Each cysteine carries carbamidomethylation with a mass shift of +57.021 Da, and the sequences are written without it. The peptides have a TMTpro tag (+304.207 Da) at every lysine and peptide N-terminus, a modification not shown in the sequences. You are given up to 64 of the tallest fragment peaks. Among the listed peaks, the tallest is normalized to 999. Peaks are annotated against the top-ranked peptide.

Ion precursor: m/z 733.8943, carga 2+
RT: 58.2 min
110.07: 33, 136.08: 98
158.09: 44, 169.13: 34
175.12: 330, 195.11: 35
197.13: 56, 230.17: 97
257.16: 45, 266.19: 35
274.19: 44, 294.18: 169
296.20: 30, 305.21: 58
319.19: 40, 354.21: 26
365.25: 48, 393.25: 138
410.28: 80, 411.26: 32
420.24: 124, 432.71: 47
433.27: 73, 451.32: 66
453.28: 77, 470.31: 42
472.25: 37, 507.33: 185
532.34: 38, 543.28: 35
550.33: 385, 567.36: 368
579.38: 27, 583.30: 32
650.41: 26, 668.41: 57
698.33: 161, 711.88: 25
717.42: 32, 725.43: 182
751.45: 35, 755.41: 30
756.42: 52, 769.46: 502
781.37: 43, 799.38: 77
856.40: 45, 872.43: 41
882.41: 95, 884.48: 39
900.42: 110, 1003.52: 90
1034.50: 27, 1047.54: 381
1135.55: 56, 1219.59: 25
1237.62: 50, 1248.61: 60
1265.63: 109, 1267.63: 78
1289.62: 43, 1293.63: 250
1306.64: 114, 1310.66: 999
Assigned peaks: {"y7": 769.46, "y5-NH3": 550.33, "y9": 1047.54, "y5": 567.36, "y1": 175.12, "internal PPV": 294.18, "b3": 698.33, "internal PPVV": 393.25, "b1": 420.24, "b5": 900.42, "imm Y": 136.08, "b5-H2O": 882.41, "y4-NH3": 453.28, "b4": 799.38, "intact tag": 305.21, "y6": 668.41, "internal PV": 197.13, "y2-NH3": 257.16, "y2": 274.19, "y1-NH3": 158.09, "b4-H2O": 781.37, "y4": 470.31, "a5": 872.43, "y8": 884.48, "internal PP": 195.11, "y7-H2O": 751.45, "internal PV-CO": 169.13, "b2": 583.30, "internal PVV": 296.20}
Likeliest peptide: DYDTTPPVVR (99%)
Mods: only the fixed ones
Molecular formula: C59[13C]7H104N14[15N]2O21
Precursor error: +0.2 ppm
Bonds covered: 8 of 9
Protein: Complement C3 (C3, Q2UVX4)
Position in protein: 1244-1253
Stretches of unproven order: P7-V8

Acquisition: The material is from Mus musculus. The sample: material: chondrocytes; extract: total protein (unenriched); fraction: 03. Proteins were proteolysed with trypsin. The mass spectrometer was Orbitrap Fusion Lumos.